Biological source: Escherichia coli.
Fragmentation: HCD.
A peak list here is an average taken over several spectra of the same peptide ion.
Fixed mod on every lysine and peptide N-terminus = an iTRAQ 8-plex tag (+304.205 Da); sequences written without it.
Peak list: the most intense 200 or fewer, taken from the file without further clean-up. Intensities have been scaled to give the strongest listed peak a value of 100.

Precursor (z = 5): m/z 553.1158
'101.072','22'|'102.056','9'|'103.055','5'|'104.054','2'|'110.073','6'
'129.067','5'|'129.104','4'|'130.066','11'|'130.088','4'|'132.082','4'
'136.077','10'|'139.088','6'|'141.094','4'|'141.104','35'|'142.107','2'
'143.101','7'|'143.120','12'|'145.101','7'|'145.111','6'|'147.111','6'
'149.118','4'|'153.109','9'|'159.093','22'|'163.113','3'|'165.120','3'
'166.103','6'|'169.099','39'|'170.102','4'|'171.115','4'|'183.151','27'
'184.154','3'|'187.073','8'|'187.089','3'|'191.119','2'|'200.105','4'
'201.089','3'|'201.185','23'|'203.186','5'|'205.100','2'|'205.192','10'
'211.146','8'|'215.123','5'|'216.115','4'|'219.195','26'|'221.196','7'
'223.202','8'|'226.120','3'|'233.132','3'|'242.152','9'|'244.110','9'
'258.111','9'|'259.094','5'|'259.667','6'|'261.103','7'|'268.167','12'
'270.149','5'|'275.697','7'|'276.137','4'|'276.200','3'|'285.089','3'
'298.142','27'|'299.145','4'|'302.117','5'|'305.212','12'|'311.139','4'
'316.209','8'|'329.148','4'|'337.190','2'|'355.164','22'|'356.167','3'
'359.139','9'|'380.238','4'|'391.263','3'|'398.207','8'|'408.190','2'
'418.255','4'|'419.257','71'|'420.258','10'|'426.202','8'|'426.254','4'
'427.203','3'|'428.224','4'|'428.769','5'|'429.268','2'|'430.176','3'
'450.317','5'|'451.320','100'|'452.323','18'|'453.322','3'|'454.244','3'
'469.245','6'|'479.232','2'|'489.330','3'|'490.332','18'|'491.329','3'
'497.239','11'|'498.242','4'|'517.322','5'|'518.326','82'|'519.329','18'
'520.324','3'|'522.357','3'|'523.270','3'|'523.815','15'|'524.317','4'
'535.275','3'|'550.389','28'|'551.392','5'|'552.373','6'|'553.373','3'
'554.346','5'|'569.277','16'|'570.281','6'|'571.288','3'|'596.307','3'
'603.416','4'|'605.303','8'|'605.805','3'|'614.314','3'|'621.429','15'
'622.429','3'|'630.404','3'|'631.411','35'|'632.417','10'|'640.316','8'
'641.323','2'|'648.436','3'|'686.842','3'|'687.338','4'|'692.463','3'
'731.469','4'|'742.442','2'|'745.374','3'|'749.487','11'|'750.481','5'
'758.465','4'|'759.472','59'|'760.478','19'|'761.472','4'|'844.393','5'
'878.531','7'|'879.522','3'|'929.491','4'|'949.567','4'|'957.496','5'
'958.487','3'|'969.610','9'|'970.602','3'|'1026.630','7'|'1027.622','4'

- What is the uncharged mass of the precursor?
  It is 2760.543 Da, since (m/z − 1.00728) × 5 gives that value.

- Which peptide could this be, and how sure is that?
  NVLQPIGWDAFGLPAEGAAVK
How sure: confident
Next best: n/a

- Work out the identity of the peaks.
  101.07 [imm Q] | 102.06 [imm E] | 129.07 [GA internal] | 141.10 [PA-CO internal] | 142.11 [PA-CO internal isotope] | 143.12 [IG-CO internal] | 159.09 [imm W] | 169.10 [PA internal] | 170.10 [PA internal isotope] | 171.12 [IG internal] | 183.15 [PI-CO internal] | 184.15 [PI-CO internal isotope] | 187.07 [DA internal] | 200.11 [GAA internal] | 201.09 [AE internal] | 205.10 [FG internal] | 211.15 [PI internal] | 216.12 [GW-CO internal] | 226.12 [QP internal] | 242.15 [LQ internal] | 244.11 [GW internal] | 258.11 [AEG internal] | 268.17 [PIG internal] | 275.70 [y2^2+] | 276.14 [AFG internal] | 276.20 [y2^2+ isotope] | 298.14 [PAE internal] | 299.15 [PAE internal isotope] | 302.12 [WD internal] | 305.21 [cleaved tag] | 329.15 [AEGA internal] | 355.16 [PAEG internal] | 356.17 [PAEG internal isotope] | 359.14 [GWD internal] | 391.26 [a1] | 419.26 [b1] | 420.26 [b1 isotope] | 426.20 [PAEGA internal] | 427.20 [PAEGA internal isotope] | 430.18 [GWDA internal] | 451.32 [y1] | 452.32 [y1 isotope] | 453.32 [y1 2nd isotope] | 454.24 [PIGW internal] | 490.33 [a2] | 491.33 [a2 isotope] | 497.24 [PAEGAA internal] | 498.24 [PAEGAA internal isotope] | 518.33 [b2] | 519.33 [b2 isotope] | 520.32 [b2 2nd isotope] | 523.82 [y8^2+] | 524.32 [y8^2+ isotope] | 550.39 [y2] | 551.39 [y2 isotope] | 569.28 [PIGWD internal] | 570.28 [PIGWD internal isotope] | 571.29 [PIGWD internal 2nd isotope] | 603.42 [a3] | 621.43 [y3] | 622.43 [y3 isotope] | 631.41 [b3] | 632.42 [b3 isotope] | 640.32 [PIGWDA internal] | 641.32 [PIGWDA internal isotope] | 692.46 [y4] | 731.47 [a4] | 742.44 [b4-NH3] | 749.49 [y5] | 750.48 [y5 isotope] | 759.47 [b4] | 760.48 [b4 isotope] | 761.47 [b4 2nd isotope] | 878.53 [y6] | 879.52 [y6 isotope] | 949.57 [y7] | 969.61 [b6] | 970.60 [b6 isotope] | 1026.63 [b7] | 1027.62 [b7 isotope]

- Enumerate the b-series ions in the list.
  b1, b2, b3, b4, b6 and b7.

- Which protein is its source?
  Leucine--tRNA ligase (leuS, P07813), residues 72 to 92.

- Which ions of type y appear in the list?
  y1, y2, y3, y4, y5, y6, y7 and y8.